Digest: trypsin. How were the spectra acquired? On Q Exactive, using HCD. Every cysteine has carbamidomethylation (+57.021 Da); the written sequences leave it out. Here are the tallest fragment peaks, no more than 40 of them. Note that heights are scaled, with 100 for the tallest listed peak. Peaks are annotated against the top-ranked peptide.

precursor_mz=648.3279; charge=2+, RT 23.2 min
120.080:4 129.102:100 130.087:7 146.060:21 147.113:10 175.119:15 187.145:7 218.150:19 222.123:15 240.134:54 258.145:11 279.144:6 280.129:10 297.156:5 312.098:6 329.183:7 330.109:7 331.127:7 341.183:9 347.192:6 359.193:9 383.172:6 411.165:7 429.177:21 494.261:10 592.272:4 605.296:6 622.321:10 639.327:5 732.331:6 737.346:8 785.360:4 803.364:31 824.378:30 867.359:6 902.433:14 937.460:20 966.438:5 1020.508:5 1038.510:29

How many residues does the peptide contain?
Length: 11 residues.

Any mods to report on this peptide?
No, nothing to report.

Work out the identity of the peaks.
y1 +K (147.113), y2 +A (218.150), y3 +E (347.192), y4 +F (494.261), y5 +Q (622.321), y6 +D (737.346), y7 +S (824.378), y8 +L (937.460), y9 +T (1038.510), b2 +EK (258.145), b3 +T (359.193), y1-18 (129.102), y1-17 (130.087), y3-18 (329.183), y5-17 (605.296), y9-18 (1020.508), b2-18 (240.134), b3-18 (341.183), b7-17 (785.360), p-18^2+ (639.327), int(SDQ) (331.127), Imm-F (120.080)

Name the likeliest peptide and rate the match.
{"EKTLSDQFEAK": 0.99}

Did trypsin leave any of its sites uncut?
1, after K2.

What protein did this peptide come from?
Large ribosomal subunit protein eL19x (RPL19A, Q9SRX2), residues 152 to 162 (other genes whose proteins hold it: 3).